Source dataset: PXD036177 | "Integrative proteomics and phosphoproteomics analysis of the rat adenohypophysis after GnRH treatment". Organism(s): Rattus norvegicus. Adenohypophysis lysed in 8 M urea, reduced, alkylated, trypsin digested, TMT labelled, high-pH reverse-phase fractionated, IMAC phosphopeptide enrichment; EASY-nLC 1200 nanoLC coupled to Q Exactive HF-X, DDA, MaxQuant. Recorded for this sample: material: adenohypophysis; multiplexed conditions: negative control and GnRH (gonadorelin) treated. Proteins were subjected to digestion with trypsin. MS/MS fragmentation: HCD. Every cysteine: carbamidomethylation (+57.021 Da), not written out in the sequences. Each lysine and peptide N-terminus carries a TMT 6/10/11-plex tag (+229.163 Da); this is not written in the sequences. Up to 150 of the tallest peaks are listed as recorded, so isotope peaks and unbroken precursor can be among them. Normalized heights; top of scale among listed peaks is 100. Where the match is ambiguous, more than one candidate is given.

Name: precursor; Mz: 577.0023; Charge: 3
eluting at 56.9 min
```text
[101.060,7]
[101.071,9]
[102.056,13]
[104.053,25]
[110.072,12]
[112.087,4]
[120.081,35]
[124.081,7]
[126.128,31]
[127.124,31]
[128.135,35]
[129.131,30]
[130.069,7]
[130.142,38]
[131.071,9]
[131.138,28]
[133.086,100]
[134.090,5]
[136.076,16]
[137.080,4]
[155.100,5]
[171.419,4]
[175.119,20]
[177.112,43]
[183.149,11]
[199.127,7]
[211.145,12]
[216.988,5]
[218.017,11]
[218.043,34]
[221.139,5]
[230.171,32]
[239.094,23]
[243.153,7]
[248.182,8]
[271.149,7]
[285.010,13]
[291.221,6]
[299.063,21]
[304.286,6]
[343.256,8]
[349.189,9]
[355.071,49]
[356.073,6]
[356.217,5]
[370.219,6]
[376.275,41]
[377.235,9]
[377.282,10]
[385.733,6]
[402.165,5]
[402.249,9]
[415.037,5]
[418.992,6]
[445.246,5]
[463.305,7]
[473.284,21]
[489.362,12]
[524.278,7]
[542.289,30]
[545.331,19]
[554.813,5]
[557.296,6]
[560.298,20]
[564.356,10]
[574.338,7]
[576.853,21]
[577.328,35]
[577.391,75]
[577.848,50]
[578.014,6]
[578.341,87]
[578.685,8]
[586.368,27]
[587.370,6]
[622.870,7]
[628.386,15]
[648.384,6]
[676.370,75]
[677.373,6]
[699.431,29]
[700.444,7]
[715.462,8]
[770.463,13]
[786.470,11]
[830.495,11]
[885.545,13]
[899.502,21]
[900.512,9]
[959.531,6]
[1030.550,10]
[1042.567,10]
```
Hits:
- VGIEAAEMLLANLR (99%)
Mass error: +2.5 ppm; Intensity explained: 29%; Backbone bonds with an ion: 9 of 13; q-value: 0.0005; Protein's organism: Rattus norvegicus; Neutral mass: 1727.985 Da
Assigned peaks:
175.119	y1 +R
402.249	y3 +NL
473.284	y4 +A
586.368	y5 +L
830.495	y7 +ML
959.531	y8 +E
628.386	b4
699.431	b5 +A
770.463	b6 +A
899.502	b7 +E
1030.550	b8 +M
102.056	immonium E
104.053	immonium M
112.087	immonium R-NH3
230.171	intact tag
126.128	tag reporter
127.124	tag reporter
128.135	tag reporter
129.131	tag reporter
130.142	tag reporter
131.138	tag reporter
587.370	y5 isotope
900.512	b7 isotope